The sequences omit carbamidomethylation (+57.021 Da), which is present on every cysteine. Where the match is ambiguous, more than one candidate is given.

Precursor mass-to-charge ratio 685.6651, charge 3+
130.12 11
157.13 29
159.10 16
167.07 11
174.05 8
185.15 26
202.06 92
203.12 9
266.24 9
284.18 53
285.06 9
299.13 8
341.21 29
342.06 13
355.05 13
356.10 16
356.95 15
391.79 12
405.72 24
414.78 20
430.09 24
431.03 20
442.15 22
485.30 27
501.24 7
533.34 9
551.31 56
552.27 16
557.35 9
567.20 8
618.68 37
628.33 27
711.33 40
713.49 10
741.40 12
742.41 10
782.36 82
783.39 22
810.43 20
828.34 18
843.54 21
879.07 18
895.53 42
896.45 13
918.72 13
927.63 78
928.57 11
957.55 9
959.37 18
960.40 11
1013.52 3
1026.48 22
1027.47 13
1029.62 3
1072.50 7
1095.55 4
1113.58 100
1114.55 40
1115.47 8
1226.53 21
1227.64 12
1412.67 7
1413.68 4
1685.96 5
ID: SNPAGTDWISMIACPIGHK
Confidence in the match: very strong, 99%
PTMs: only the fixed ones
Matched intensity: 69%
Bond coverage: 13 of 18
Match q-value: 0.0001
Taxon: Danio rerio
Order not shown by the fragments: S1-N2, G5-D7, P15-I16, H18-K19
Assignments:
- y1-NH3, 130.12
- imm. W, 159.10
- a2, 174.05
- b2, 202.06
- y2-H2O, 266.24
- y2, 284.18
- b3, 299.13
- y3, 341.21
- y6^2, 356.10
- y7^2, 391.79
- y5-H2O, 533.34
- y5, 551.31
- y5 isotope, 552.27
- y10^2, 557.35
- y17^3, 618.68
- b12-H2O^2, 628.33
- y6, 711.33
- y7, 782.36
- y7 isotope, 783.39
- y15^2, 843.54
- y16^2, 879.07
- y8, 895.53
- y8 isotope, 896.45
- y17^2, 927.63
- y9, 1026.48
- y9 isotope, 1027.47
- b10, 1029.62
- y10-H2O, 1095.55
- y10, 1113.58
- y10 isotope, 1114.55
- y11, 1226.53
- y11 isotope, 1227.64
- y12, 1412.67
- y12 isotope, 1413.68
- y15, 1685.96

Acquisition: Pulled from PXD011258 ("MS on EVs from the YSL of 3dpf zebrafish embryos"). Sample source (organism): Danio rerio. Recorded for this sample: material: extracellular vesicles. The proteins had been digested by trypsin. Fragmentation: HCD; instrument: LTQ Orbitrap. MS2 resolution: low (0.5 m/z tolerance).